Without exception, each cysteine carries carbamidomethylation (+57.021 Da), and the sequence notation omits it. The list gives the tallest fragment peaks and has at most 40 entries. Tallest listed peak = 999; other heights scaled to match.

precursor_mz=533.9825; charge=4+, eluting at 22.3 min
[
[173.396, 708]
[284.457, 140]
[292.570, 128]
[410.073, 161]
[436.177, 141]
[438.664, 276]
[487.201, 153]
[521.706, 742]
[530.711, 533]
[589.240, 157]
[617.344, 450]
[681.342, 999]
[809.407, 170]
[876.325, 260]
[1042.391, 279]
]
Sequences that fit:
1. HGHNEGDEPSYTQPVM(+15.99)YR	90%
Modifications: oxidation on M16
Calculated mass: 2131.9018 Da
Cleavages seen: 5 of 17
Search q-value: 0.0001
Protein's organism: Ferrimicrobium acidiphilum
Neutral mass: 2131.901 Da
Ion assignments: 681.342 -> y5 | 809.407 -> y6 | 876.325 -> b8 | 438.664 -> b8++ | 487.201 -> b9++ | 530.711 -> b10++ | 617.344 -> y5-CH4SO | 1042.391 -> b10-H2O | 521.706 -> b10-H2O++

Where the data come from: Taxon: Ferrimicrobium acidiphilum DSM 19497. The study asks which respiratory proteins let the acidophilic actinobacterium Ferrimicrobium acidiphilum oxidise extracellular ferrous iron, combining in situ absorbance kinetics on intact cells with genomic and proteomic analysis. For the proteome, a single cell pellet was digested and fractionated offline into 12 fractions, each analysed by LC-MS/MS. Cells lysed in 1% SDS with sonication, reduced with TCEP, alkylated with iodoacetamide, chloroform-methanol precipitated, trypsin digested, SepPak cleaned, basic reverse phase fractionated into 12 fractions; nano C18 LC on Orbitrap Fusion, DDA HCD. Recorded for this sample: run type: fraction series; strain: DSM 19497; material: cells; fraction: basic reverse phase fraction 04. Digestion was done with trypsin. Tandem mass spectra were obtained on Orbitrap Fusion by means of HCD fragmentation.